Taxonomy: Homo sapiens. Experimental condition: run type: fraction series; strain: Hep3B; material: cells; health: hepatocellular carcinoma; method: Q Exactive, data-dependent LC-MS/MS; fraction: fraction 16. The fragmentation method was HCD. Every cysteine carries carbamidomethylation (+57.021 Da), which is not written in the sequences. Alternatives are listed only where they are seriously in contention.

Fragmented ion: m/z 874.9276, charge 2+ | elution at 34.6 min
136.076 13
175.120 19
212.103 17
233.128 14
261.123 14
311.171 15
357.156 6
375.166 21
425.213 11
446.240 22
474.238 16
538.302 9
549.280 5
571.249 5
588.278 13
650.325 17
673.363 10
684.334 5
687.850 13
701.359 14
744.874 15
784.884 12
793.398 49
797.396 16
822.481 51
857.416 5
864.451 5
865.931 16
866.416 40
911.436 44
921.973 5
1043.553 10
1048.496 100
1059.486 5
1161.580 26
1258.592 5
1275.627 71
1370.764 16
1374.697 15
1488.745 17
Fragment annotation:
- 175.120: y1 +R
- 549.280: y4 +TSW
- 650.325: y5 +T
- 797.396: y6 +F
- 911.436: y7 +N
- 1048.496: y8 +H
- 1161.580: y9 +I
- 1275.627: y10 +N
- 1374.697: y11 +V
- 687.850: y11(2+)
- 1488.745: y12 +N
- 744.874: y12(2+)
- 793.398: y13(2+) +P
- 261.123: b2 +YP
- 375.166: b3 +N
- 474.238: b4 +V
- 588.278: b5 +N
- 701.359: b6 +I
- 1258.592: y10-17
- 784.884: y13-17(2+)
- 357.156: b3-18
- 571.249: b5-17
- 684.334: b6-17
- 233.128: a2
- 446.240: a4
- 673.363: a6
- 865.931: parent-18(2+)
- 866.416: parent-17(2+)
- 212.103: int. PN
- 311.171: int. PNV
- 425.213: int. PNVN
- 538.302: int. PNVNI
- 136.076: immonium Y
Suggested sequence: YPNVNIHNFTTSWR
Posterior probability: 99%
PTMs: none; Molecular formula: C80H113N23O22; Theoretical neutral mass: 1747.8431 Da; Error: -1.4 ppm; Bond coverage: 11 of 13; Species: Homo sapiens; Measured neutral mass: 1747.841 Da